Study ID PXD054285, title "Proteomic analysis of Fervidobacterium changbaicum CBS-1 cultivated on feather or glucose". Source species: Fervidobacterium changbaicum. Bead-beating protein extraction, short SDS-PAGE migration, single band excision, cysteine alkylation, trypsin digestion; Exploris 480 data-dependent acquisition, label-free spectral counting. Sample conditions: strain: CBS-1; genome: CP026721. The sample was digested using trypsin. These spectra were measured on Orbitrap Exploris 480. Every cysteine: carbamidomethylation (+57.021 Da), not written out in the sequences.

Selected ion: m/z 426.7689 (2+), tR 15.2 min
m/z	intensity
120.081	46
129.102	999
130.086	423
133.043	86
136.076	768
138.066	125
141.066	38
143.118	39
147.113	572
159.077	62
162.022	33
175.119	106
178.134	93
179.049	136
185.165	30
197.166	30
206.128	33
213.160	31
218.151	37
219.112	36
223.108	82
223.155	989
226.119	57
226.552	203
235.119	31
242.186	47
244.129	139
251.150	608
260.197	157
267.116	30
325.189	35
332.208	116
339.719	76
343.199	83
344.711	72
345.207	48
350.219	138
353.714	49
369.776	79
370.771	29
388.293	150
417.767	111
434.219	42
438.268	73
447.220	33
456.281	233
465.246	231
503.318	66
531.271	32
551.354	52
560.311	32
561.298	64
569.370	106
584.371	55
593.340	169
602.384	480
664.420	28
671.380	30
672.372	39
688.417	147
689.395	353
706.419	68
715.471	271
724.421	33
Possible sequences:
1. HIVDKLK (confident, 99%)
Mods: none
Formula: C39H69N11O10
Calculated mass: 851.5229 Da
Bond coverage: 6 of 6
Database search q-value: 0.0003
Protein: M42 family peptidase (CBS1_07220, A0AAE5XCM4)
Protein positions: 257-263
Taxon: Fervidobacterium changbaicum
Peaks accounted for: {"147.11": "y1", "260.20": "y2", "388.29": "y3", "503.32": "y4", "602.38": "y5", "715.47": "y6", "251.15": "b2", "350.22": "b3", "465.25": "b4", "593.34": "b5", "706.42": "b6", "353.71": "b6^2", "129.10": "y1-H2O", "130.09": "y1-NH3", "242.19": "y2-H2O", "584.37": "y5-H2O", "332.21": "b3-H2O", "688.42": "b6-H2O", "689.40": "b6-NH3", "344.71": "b6-H2O^2", "345.21": "b6-NH3^2", "223.16": "a2", "417.77": "parent-H2O^2", "185.17": "int(IV-CO)", "213.16": "int(IV)", "244.13": "int(DK)", "343.20": "int(VDK)", "456.28": "int(IVDK)"}